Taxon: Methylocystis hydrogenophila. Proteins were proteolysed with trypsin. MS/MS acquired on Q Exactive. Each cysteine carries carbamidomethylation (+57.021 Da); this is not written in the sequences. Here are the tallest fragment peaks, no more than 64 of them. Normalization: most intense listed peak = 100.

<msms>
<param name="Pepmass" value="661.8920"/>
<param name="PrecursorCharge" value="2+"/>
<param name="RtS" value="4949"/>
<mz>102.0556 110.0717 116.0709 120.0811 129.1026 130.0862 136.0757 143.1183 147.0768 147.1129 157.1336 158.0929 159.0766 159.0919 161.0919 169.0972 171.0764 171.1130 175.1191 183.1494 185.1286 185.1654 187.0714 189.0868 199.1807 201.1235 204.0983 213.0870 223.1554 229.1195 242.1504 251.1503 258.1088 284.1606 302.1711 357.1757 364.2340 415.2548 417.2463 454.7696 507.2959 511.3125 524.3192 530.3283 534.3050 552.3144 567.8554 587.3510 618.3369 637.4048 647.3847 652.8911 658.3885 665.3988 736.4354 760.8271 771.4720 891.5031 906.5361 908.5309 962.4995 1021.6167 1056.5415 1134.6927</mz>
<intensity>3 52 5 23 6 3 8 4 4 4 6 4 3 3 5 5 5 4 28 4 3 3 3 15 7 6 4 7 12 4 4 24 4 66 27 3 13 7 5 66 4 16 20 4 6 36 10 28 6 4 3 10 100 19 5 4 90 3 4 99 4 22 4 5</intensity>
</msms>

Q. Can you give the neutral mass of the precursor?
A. The neutral mass is 1321.769 Da, from (m/z − 1.00728) × 2.

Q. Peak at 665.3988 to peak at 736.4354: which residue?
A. Between the peaks lies a gap of 71.0366, matching alanine (A), for which the residue mass is 71.0371.

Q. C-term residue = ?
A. The residue is arginine (R).

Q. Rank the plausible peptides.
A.
1. STLLHIAGLLER | very high

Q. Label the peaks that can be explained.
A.
175.1191  y1
417.2463  y3
530.3283  y4
587.3510  y5
658.3885  y6
771.4720  y7
908.5309  y8
454.7696  y8++
1021.6167  y9
511.3125  y9++
1134.6927  y10
567.8554  y10++
189.0868  b2
302.1711  b3
415.2548  b4
552.3144  b5
665.3988  b6
736.4354  b7
906.5361  b9
158.0929  y1-NH3
891.5031  y8-NH3
171.0764  b2-H2O
284.1606  b3-H2O
534.3050  b5-H2O
647.3847  b6-H2O
161.0919  a2
524.3192  a5
637.4048  a6
652.8911  parent-H2O++
143.1183  int. GL-CO
157.1336  int. IA-CO
171.1130  int. GL
185.1286  int. IA
223.1554  int. LH-CO
242.1504  int. IAG
251.1503  int. LH
364.2340  int. LLH
102.0556  E immonium
110.0717  H immonium